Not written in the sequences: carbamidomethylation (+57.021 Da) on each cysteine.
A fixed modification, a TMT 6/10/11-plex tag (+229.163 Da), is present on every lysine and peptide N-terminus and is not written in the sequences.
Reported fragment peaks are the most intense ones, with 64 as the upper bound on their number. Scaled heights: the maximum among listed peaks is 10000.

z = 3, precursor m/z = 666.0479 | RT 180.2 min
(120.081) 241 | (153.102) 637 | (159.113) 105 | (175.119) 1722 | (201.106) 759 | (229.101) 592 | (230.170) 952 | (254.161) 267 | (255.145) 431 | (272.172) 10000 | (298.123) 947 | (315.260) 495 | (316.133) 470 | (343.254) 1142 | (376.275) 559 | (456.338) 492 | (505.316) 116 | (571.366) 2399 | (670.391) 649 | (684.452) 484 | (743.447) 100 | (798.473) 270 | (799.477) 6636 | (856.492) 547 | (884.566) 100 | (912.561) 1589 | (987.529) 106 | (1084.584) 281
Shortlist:
1. ILDIDIPMSVGIIDPR (high, 99%)
Modified residues: only the fixed ones
Elemental formula: C87[13C]4H155N20[15N]O26S
Calculated monoisotopic mass: 1995.1277 Da
Mass error: -2.9 ppm
Explained intensity: 94%
Backbone bonds with an ion: 11 of 15
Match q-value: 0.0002
Protein: Alpha-globin transcription factor CP2 (TFCP2, Q12800)
Protein positions: 149-164
Matched peaks:
175.12,y(1)
201.11,PM-CO internal
229.10,PM internal
230.17,cleaved tag
254.16,y(2)-H2O
255.15,y(2)-NH3
272.17,y(2)
298.12,PMS-H2O internal
315.26,a(1)
316.13,PMS internal
343.25,b(1)
456.34,b(2)
571.37,b(3)
670.39,y(6)
684.45,b(4)
799.48,b(5)
856.49,y(8)
884.57,a(6)
912.56,b(6)
987.53,y(9)
1084.58,y(10)

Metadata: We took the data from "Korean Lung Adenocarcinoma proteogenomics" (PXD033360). The sample was obtained from Homo sapiens. Enzyme used for proteolysis: trypsin. Instrument = Q Exactive; fragmentation = HCD.